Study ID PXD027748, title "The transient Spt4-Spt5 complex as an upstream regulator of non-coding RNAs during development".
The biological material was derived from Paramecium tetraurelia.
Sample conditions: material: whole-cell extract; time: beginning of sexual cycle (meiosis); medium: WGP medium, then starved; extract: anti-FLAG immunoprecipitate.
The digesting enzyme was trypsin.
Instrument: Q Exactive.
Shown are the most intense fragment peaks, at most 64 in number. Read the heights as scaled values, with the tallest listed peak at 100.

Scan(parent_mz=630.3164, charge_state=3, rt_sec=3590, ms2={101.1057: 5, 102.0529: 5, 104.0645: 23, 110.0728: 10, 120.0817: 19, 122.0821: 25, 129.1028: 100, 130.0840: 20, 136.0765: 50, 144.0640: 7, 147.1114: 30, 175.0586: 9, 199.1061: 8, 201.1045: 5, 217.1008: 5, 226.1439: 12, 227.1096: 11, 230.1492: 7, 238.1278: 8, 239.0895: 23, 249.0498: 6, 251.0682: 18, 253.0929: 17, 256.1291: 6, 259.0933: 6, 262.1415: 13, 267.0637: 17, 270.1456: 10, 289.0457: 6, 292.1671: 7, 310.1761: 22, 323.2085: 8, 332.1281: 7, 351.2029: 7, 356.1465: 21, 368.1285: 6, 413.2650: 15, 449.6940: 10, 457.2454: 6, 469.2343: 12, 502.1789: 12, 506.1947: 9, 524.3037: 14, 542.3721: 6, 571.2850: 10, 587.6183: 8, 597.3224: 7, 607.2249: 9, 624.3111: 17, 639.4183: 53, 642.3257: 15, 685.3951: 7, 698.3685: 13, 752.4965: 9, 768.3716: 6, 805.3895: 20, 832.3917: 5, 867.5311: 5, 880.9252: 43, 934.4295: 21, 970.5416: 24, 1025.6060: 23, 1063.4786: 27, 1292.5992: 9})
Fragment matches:
147.1114	y1
310.1761	y2
457.2454	y3
571.2850	y4
642.3257	y5
805.3895	y6
934.4295	y7
1063.4786	y8
1292.5992	y10
832.3917	y13(2+)
880.9252	y14(2+)
587.6183	y14(3+)
597.3224	b5
698.3685	b6
624.3111	b10(2+)
129.1028	y1-18
130.0840	y1-17
292.1671	y2-18
101.1057	a1
356.1465	int(PEE)
120.0817	Imm-F
136.0765	Imm-Y
Sequence: KPEEITKEEYANFYK
P(correct): 0.99
Mods: none
Elemental formula: C87H129N19O28
Explained intensity: 49%
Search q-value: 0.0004
Observed mass: 1887.927 Da
Order taken from the database: E3-I5
Looks chimeric with: SSICDIPPKGLK [z=2] - b5 506.1947, y6 639.4183, y8 867.5311, y9 970.5416